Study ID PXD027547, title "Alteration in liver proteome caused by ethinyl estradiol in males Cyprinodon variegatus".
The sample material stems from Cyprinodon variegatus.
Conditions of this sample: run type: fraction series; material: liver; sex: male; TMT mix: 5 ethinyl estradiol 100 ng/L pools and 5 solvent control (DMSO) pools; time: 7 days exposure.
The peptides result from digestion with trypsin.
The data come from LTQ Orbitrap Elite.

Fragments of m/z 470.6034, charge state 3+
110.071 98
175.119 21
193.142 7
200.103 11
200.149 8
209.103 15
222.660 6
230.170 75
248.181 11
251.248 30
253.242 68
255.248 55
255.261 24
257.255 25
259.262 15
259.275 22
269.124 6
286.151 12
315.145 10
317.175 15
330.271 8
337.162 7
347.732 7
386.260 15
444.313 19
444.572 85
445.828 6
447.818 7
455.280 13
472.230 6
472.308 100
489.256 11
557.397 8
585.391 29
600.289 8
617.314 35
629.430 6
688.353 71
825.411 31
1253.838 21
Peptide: NK[TMT6plex]IHAQWQR, near certain
Mods: a TMT 6/10/11-plex tag on K2
Formula: C60[13C]4H101N20[15N]O15
Precursor mass error: -0.5 ppm
Matched intensity: 57%
Backbone bonds with an ion: 6 of 8
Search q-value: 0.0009
Source protein: Hydroxymethylglutaryl-CoA synthase (A0A3Q2EHD3)
Stretches of unproven order: N1-K2, W7-Q8
Marked peaks: 110.071 is immonium H, 175.119 is y1, 200.103 is AQ internal, 209.103 is HA internal, 230.170 is whole tag, 286.151 is y2-NH3, 315.145 is QW internal, 337.162 is HAQ internal, 444.313 is a2, 455.280 is b2-NH3, 472.230 is y3-NH3, 472.308 is b2, 489.256 is y3, 557.397 is a3, 585.391 is b3, 600.289 is y4-NH3, 617.314 is y4, 688.353 is y5, 825.411 is y6